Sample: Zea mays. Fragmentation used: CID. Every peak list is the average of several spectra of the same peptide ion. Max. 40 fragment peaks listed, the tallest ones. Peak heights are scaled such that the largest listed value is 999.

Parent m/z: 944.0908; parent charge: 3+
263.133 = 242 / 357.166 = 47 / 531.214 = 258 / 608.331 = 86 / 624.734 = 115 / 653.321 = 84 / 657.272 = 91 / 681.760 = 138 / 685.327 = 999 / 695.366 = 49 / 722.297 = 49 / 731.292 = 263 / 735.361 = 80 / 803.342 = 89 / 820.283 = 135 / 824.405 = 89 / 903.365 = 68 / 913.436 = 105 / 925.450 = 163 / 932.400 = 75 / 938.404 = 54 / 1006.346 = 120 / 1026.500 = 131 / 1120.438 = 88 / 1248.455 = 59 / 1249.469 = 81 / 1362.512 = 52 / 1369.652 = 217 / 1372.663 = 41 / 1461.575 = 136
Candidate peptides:
#1 LC[Carbamidomethyl]DAAC[Carbamidomethyl]EGELENVPM[Oxidation]VTTESGLQYK	90%
Cleavages seen: 10 of 24 | Order not shown by the fragments: L1-A5, C6-E7, G8-E9, L10-N12, P14-V16, G21-K25
Ion assignments: y5 = 608.331, y6 = 695.366, y7 = 824.405, y8 = 925.450, y9 = 1026.500, y12 = 1369.652, y12^2+ = 685.327, b5 = 531.214, b7 = 820.283, b9 = 1006.346, b12 = 1362.512, b13 = 1461.575, y12-64^2+ = 653.321, precursor-17^3+ = 938.404, internal LEN = 357.166